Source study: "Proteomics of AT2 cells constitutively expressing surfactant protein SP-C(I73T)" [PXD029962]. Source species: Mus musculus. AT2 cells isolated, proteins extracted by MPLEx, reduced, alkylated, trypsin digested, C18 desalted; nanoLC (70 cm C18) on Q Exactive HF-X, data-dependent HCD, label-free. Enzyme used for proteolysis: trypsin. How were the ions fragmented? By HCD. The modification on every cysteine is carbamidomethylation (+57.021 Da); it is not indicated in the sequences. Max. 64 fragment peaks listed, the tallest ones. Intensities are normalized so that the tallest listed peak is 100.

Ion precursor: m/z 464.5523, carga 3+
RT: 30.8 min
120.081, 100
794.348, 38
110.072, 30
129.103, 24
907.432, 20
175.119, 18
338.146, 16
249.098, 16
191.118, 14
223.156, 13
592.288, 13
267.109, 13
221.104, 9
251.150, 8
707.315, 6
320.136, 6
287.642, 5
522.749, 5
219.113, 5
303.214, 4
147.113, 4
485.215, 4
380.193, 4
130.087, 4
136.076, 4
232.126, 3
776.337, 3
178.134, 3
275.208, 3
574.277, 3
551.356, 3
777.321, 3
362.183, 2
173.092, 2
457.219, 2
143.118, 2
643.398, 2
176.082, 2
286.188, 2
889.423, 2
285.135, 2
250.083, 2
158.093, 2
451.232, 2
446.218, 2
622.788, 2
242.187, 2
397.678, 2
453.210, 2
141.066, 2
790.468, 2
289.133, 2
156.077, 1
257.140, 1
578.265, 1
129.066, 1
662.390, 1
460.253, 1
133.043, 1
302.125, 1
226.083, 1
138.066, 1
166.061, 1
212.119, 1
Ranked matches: {"QQNVQSTSQDEK": "probable"}
Modified residues: none
Chemical formula: C54H90N18O25
Calculated mass: 1390.6325 Da
Matched intensity: 19%
Bonds covered: 3 of 11
Protein: WASH complex subunit 4 (Washc4, Q3UMB9)
Species: Mus musculus
Peak identities: 129.103 -> y1-H2O, 130.087 -> y1-NH3, 147.113 -> y1, 397.678 -> y7(2+), 453.210 -> b4-NH3, 707.315 -> y6, 776.337 -> y7-H2O, 777.321 -> y7-NH3, 794.348 -> y7